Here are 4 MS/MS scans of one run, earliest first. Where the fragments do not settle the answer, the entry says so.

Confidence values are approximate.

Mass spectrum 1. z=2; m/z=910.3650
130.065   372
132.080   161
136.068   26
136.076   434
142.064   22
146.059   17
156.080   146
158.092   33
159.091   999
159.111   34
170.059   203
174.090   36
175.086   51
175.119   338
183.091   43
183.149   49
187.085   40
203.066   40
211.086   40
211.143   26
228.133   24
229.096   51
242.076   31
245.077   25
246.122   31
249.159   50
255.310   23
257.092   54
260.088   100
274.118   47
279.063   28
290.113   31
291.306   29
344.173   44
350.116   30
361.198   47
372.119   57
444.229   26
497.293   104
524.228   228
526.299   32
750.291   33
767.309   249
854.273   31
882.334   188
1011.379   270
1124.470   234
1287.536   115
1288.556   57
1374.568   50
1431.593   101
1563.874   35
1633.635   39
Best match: WSDGSYLEDQDM(+31.99)WR
Posterior probability: 85%
Interpreted peaks:
130.065   372 <?>
132.080   161 <?>
136.068   26 <?>
136.076   434 <imm. Y>
142.064   22 <?>
146.059   17 <?>
156.080   146 <?>
158.092   33 <y_1-NH3>
159.091   999 <imm. W>
159.111   34 <?>
170.059   203 <?>
174.090   36 <?>
175.086   51 <?>
175.119   338 <y_1>
183.091   43 <?>
183.149   49 <?>
187.085   40 <?>
203.066   40 <internal SD>
211.086   40 <?>
211.143   26 <?>
228.133   24 <?>
229.096   51 <?>
242.076   31 <internal SDG-H2O>
245.077   25 <internal ED>
246.122   31 <a_2>
249.159   50 <?>
255.310   23 <?>
257.092   54 <?>
260.088   100 <internal SDG>
274.118   47 <b_2>
279.063   28 <internal DM(+31.99)>
290.113   31 <?>
291.306   29 <?>
344.173   44 <y_2-NH3>
350.116   30 <internal M(+31.99)W>
361.198   47 <y_2>
372.119   57 <?>
444.229   26 <?>
497.293   104 <?>
524.228   228 <y_3>
526.299   32 <?>
750.291   33 <y_5-NH3>
767.309   249 <y_5>
854.273   31 <?>
882.334   188 <y_6>
1011.379   270 <y_7>
1124.470   234 <y_8>
1287.536   115 <y_9>
1288.556   57 <?>
1374.568   50 <y_10>
1431.593   101 <y_11>
1563.874   35 <?>
1633.635   39 <y_13>

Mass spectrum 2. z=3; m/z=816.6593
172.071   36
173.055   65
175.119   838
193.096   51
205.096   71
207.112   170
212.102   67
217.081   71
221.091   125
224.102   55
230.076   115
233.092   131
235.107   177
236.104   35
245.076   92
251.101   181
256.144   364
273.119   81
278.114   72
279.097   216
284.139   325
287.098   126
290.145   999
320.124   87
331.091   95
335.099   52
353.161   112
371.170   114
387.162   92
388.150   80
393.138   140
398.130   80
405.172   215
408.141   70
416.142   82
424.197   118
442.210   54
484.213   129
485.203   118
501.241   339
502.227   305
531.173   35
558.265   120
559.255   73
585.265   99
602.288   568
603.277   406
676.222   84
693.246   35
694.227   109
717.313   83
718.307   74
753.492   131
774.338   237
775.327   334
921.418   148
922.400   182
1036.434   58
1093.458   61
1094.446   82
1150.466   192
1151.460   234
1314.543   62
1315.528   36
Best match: YDENGNPWSAYGGDFGDTPN(+0.98)DR
Posterior probability: 85%
Other possibilities: YDEN(+0.98)GNPWSAYGGDFGDTPNDR (confidence 10%)
Interpreted peaks (first sequence):
172.071   36 <internal NG>
173.055   65 <internal GD>
175.119   838 <y_1>
193.096   51 <internal YG-CO>
205.096   71 <internal FG>
207.112   170 <internal AY-CO>
212.102   67 <internal NP>
217.081   71 <internal DT>
221.091   125 <internal YG>
224.102   55 <?>
230.076   115 <internal GGD>
233.092   131 <?>
235.107   177 <internal AY>
236.104   35 <?>
245.076   92 <internal DE>
251.101   181 <a_2>
256.144   364 <internal PW-CO>
273.119   81 <y_2-NH3>
278.114   72 <internal YGG>
279.097   216 <b_2>
284.139   325 <internal PW>
287.098   126 <?>
290.145   999 <y_2>
320.124   87 <internal GDF>
331.091   95 <?>
335.099   52 <?>
353.161   112 <internal PWS-H2O>
371.170   114 <internal PWS>
387.162   92 <y_3-H2O>
388.150   80 <y_3-NH3>
393.138   140 <internal YGGD>
398.130   80 <?>
405.172   215 <y_3>
408.141   70 <b_3>
416.142   82 <internal DENG>
424.197   118 <?>
442.210   54 <internal PWSA>
484.213   129 <y_4-H2O>
485.203   118 <y_4-NH3>
501.241   339 <?>
502.227   305 <y_4>
531.173   35 <?>
558.265   120 <?>
559.255   73 <?>
585.265   99 <y_5-H2O>
602.288   568 <?>
603.277   406 <y_5>
676.222   84 <b_6-NH3>
693.246   35 <b_6>
694.227   109 <?>
717.313   83 <?>
718.307   74 <y_6>
753.492   131 <?>
774.338   237 <?>
775.327   334 <y_7>
921.418   148 <?>
922.400   182 <y_8>
1036.434   58 <?>
1093.458   61 <?>
1094.446   82 <y_10>
1150.466   192 <?>
1151.460   234 <y_11>
1314.543   62 <y_12>
1315.528   36 <?>

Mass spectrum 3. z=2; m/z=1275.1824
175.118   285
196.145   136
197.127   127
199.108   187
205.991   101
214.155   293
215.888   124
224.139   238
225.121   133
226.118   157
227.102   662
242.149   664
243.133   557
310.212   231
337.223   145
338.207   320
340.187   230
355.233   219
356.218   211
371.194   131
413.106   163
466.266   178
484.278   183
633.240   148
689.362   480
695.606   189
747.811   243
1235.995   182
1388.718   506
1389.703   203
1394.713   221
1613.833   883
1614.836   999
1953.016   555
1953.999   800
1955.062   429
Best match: QLIELPELPQPESAGQLW(+31.99)LTVR
Posterior probability: 35%
Interpreted peaks:
175.118   285 <y_1>
196.145   136 <?>
197.127   127 <?>
199.108   187 <internal PE-CO>
205.991   101 <?>
214.155   293 <a_2>
215.888   124 <?>
224.139   238 <b_2-H2O>
225.121   133 <b_2-NH3>
226.118   157 <internal PQ>
227.102   662 <internal PE>
242.149   664 <b_2>
243.133   557 <internal IE>
310.212   231 <?>
337.223   145 <b_3-H2O>
338.207   320 <b_3-NH3>
340.187   230 <internal ELP>
355.233   219 <b_3>
356.218   211 <internal LIE>
371.194   131 <?>
413.106   163 <?>
466.266   178 <b_4-H2O>
484.278   183 <b_4>
633.240   148 <?>
689.362   480 <y_5-NH3>
695.606   189 <?>
747.811   243 <?>
1235.995   182 <?>
1388.718   506 <y_12>
1389.703   203 <?>
1394.713   221 <?>
1613.833   883 <y_14>
1614.836   999 <y_14 M+1>
1953.016   555 <y_17>
1953.999   800 <?>
1955.062   429 <?>

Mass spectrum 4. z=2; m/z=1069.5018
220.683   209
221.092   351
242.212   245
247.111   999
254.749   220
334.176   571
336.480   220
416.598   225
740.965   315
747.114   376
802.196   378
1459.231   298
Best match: YGLYVVDEANIETHGMVPM
Posterior probability: 60%
Interpreted peaks:
220.683   209 <?>
221.092   351 <b_2>
242.212   245 <?>
247.111   999 <y_2>
254.749   220 <?>
334.176   571 <b_3>
336.480   220 <?>
416.598   225 <?>
740.965   315 <?>
747.114   376 <?>
802.196   378 <?>
1459.231   298 <?>

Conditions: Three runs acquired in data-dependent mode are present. The proteins had been digested by trypsin. Precursor fragmentation: HCD.